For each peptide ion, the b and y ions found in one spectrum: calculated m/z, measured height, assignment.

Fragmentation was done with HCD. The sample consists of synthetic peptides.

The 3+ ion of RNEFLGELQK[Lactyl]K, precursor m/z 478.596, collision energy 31
	147.113 <12> (y1)
	200.601 <1> (b3(2+))
	238.147 <1> (y3(2+))
	271.151 <7> (b2)
	274.135 <3> (b4(2+))
	294.689 <9> (y4(2+))
	330.677 <3> (b5(2+))
	347.229 <33> (y2)
	359.188 <2> (b6(2+))
	387.721 <2> (y6(2+))
	400.194 <76> (b3)
	423.709 <1> (b7(2+))
	444.263 <1> (y7(2+))
	475.287 <25> (y3)
	480.251 <1> (b8(2+))
	544.280 <1> (b9(2+))
	547.262 <100> (b4)
	582.319 <1> (y9(2+))
	588.372 <35> (y4)
	639.340 <1> (y10(2+))
	644.338 <7> (b10(2+))
	660.346 <24> (b5)
	717.368 <35> (b6)
	774.436 <56> (y6)
	846.410 <25> (b7)
	887.520 <5> (y7)
	959.495 <1> (b8)
	1087.553 <1> (b9)

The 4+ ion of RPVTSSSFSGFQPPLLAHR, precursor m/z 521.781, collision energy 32
	156.593 <3> (y2(2+))
	166.105 <1> (y4(3+))
	175.119 <55> (y1)
	192.111 <2> (y3(2+))
	254.161 <16> (b2)
	305.195 <4> (y5(2+))
	312.178 <13> (y2)
	353.230 <5> (b3)
	353.722 <8> (y6(2+))
	379.217 <2> (y10(3+))
	383.215 <30> (y3)
	402.248 <71> (y7(2+))
	431.725 <1> (b8(2+))
	454.277 <6> (b4)
	475.241 <14> (b9(2+))
	496.299 <21> (y4)
	541.309 <17> (b5)
	544.283 <2> (y15(3+))
	568.322 <4> (y10(2+))
	577.285 <5> (b11(2+))
	609.383 <8> (y5)
	611.838 <4> (y11(2+))
	628.341 <20> (b6)
	685.372 <7> (y12(2+))
	706.436 <35> (y6)
	715.373 <63> (b7)
	728.888 <1> (y13(2+))
	803.489 <100> (y7)
	851.452 <2> (b16(2+))
	862.442 <10> (b8)
	931.547 <4> (y8)
	949.474 <1> (b9)
	964.505 <3> (y18(2+))
	1006.495 <3> (b10)
	1078.616 <4> (y9)

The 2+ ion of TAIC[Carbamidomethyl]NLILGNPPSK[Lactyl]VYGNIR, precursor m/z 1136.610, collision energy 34
	173.092 <6> (b2)
	175.119 <15> (y1)
	286.176 <3> (b3)
	288.203 <5> (y2)
	459.267 <6> (y4)
	601.830 <5> (y10(2+))
	622.331 <14> (y5)
	721.399 <9> (y6)
	921.515 <2> (y7)
	1008.547 <2> (y8)
	1105.600 <10> (y9)
	1202.653 <100> (y10)
	1316.696 <13> (y11)
	1373.717 <52> (y12)
	1486.801 <36> (y13)
	1599.885 <13> (y14)
	1712.969 <4> (y15)
	1827.012 <3> (y16)

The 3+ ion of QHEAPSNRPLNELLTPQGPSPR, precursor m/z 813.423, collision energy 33
	175.119 <9> (y1)
	266.125 <11> (b2)
	272.172 <2> (y2)
	369.698 <9> (y7(2+))
	395.167 <7> (b3)
	456.257 <2> (y4)
	513.278 <7> (y5)
	738.389 <38> (y7)
	839.437 <16> (y8)
	938.505 <7> (y17(2+))
	952.521 <14> (y9)
	987.032 <100> (y18(2+))
	1022.550 <66> (y19(2+))
	1065.605 <6> (y10)
	1087.072 <79> (y20(2+))
	1155.601 <3> (y21(2+))
	1194.648 <4> (y11)
	1308.691 <2> (y12)
	1518.828 <9> (y14)

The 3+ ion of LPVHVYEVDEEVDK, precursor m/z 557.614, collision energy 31
	147.113 <70> (y1)
	211.144 <28> (b2)
	262.140 <52> (y2)
	361.208 <31> (y3)
	417.198 <12> (y7(2+))
	419.727 <58> (b7(2+))
	447.271 <21> (b4)
	469.261 <9> (b8(2+))
	490.251 <26> (y4)
	546.340 <37> (b5)
	619.293 <62> (y5)
	681.315 <14> (y11(2+))
	709.403 <12> (b6)
	734.320 <100> (y6)
	779.375 <50> (y13(2+))
	833.389 <40> (y7)
	838.446 <48> (b7)
	937.514 <2> (b8)
	962.431 <35> (y8)
	1052.541 <10> (b9)
	1125.495 <85> (y9)
	1224.563 <16> (y10)
	1361.622 <2> (y11)

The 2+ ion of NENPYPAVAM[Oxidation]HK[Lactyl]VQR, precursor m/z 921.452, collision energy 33
	175.119 <78> (y1)
	303.178 <100> (y2)
	358.136 <7> (b3)
	402.246 <38> (y3)
	618.252 <10> (b5)
	715.305 <6> (b6)
	786.342 <17> (b7)
	885.410 <8> (b8)
	956.447 <5> (b9)
	1484.768 <44> (y12)

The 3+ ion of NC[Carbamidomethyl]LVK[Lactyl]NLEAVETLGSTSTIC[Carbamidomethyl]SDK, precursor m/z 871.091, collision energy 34
	147.113 <84> (y1)
	262.140 <41> (y2)
	311.647 <11> (y5(2+))
	349.172 <55> (y3)
	557.782 <20> (b9(2+))
	1055.467 <100> (y10)

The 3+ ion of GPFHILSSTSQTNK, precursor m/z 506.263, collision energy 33
	147.113 <65> (y1)
	155.081 <14> (b2)
	261.156 <70> (y2)
	362.203 <68> (y3)
	383.190 <62> (y7(2+))
	439.209 <33> (b4)
	490.262 <29> (y4)
	552.293 <66> (b5)
	577.294 <100> (y5)
	578.293 <24> (b11(2+))
	665.377 <48> (b6)
	678.342 <36> (y6)
	752.409 <17> (b7)
	765.374 <22> (y7)
	839.441 <16> (b8)
	852.406 <43> (y8)

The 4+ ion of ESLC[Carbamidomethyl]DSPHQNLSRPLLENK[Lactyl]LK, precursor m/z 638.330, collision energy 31
	147.113 <59> (y1)
	217.082 <12> (b2)
	260.197 <18> (y2)
	408.745 <4> (y6(2+))
	460.313 <9> (y3)
	465.287 <1> (y7(2+))
	513.813 <6> (y8(2+))
	574.356 <1> (y4)
	578.946 <5> (b15(3+))
	588.004 <45> (y14(3+))
	620.355 <78> (y15(3+))
	649.365 <33> (y16(3+))
	684.796 <6> (b12(2+))
	687.708 <100> (y17(3+))
	691.922 <8> (y11(2+))
	703.398 <41> (y5)
	748.943 <14> (y12(2+))
	811.373 <7> (b14(2+))
	812.973 <43> (y13(2+))
	816.483 <4> (y6)
	867.915 <35> (b15(2+))
	881.502 <40> (y14(2+))
	926.367 <1> (b8)
	930.029 <25> (y15(2+))
	1026.619 <5> (y8)
	1046.000 <4> (b18(2+))
	1496.880 <2> (y12)

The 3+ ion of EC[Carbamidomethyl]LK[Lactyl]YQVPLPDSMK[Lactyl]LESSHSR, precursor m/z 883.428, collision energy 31
	175.119 <63> (y1)
	262.151 <20> (y2)
	403.165 <2> (b3)
	447.705 <2> (b6(2+))
	486.242 <1> (y4)
	573.274 <9> (y5)
	603.281 <12> (b4)
	702.317 <28> (y6)
	723.338 <100> (y12(2+))
	815.401 <26> (y7)
	828.406 <79> (y14(2+))
	877.941 <26> (y15(2+))
	894.403 <2> (b6)
	973.984 <8> (b15(2+))
	1023.502 <11> (y17(2+))
	1090.524 <5> (b8)
	1146.557 <1> (y9)
	1194.067 <7> (b19(2+))
	1203.608 <1> (b9)
	1233.589 <14> (y10)
	1300.661 <1> (b10)
	1415.688 <3> (b11)
	1445.669 <22> (y12)
	1655.806 <18> (y14)

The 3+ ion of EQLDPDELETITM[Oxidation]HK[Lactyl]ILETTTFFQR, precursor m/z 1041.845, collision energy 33
	175.119 <51> (y1)
	258.108 <100> (b2)
	303.178 <7> (y2)
	371.193 <13> (b3)
	450.246 <19> (y3)
	486.219 <5> (b4)
	597.314 <17> (y4)
	698.362 <17> (y5)
	796.925 <18> (y12(2+))
	799.410 <22> (y6)
	870.443 <4> (y13(2+))
	900.457 <57> (y7)
	920.967 <8> (y14(2+))
	977.509 <5> (y15(2+))
	1028.033 <18> (y16(2+))
	1029.500 <49> (y8)
	1092.554 <17> (y17(2+))
	1142.584 <85> (y9)
	1149.096 <11> (y18(2+))
	1213.617 <11> (y19(2+))
	1255.668 <71> (y10)
	1271.131 <5> (y20(2+))
	1319.657 <53> (y21(2+))
	1337.644 <4> (b22(2+))
	1377.171 <8> (y22(2+))
	1384.648 <8> (b12)
	1433.713 <11> (y23(2+))
	1455.784 <44> (y11)
	1592.843 <34> (y12)
	1739.879 <7> (y13)
	1840.926 <10> (y14)

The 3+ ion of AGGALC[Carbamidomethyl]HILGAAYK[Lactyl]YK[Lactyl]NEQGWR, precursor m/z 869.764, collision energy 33
	129.066 <5> (b2)
	175.119 <37> (y1)
	186.087 <5> (b3)
	257.124 <4> (b4)
	361.198 <7> (y2)
	370.208 <3> (b5)
	418.220 <26> (y3)
	495.244 <5> (y7(2+))
	546.278 <29> (y4)
	576.775 <4> (y8(2+))
	675.321 <18> (y5)
	789.364 <69> (y6)
	809.906 <10> (b15(2+))
	950.488 <29> (b10)
	989.480 <62> (y7)
	1021.525 <4> (b11)
	1152.543 <100> (y8)
	1352.659 <30> (y9)
	1515.723 <11> (y10)
	1586.760 <4> (y11)

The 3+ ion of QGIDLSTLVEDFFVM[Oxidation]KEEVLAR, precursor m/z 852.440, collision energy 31
	175.119 <35> (y1)
	186.087 <17> (b2)
	294.179 <3> (y5(2+))
	299.171 <16> (b3)
	414.198 <56> (b4)
	458.309 <1> (y4)
	496.266 <8> (y8(2+))
	527.282 <18> (b5)
	614.314 <8> (b6)
	619.334 <4> (y10(2+))
	715.362 <100> (b7)
	750.382 <1> (y12(2+))
	828.446 <53> (b8)
	864.437 <10> (y14(2+))
	927.515 <1> (b9)
	991.524 <3> (y8)
	1071.561 <1> (y18(2+))
	1090.593 <8> (y9)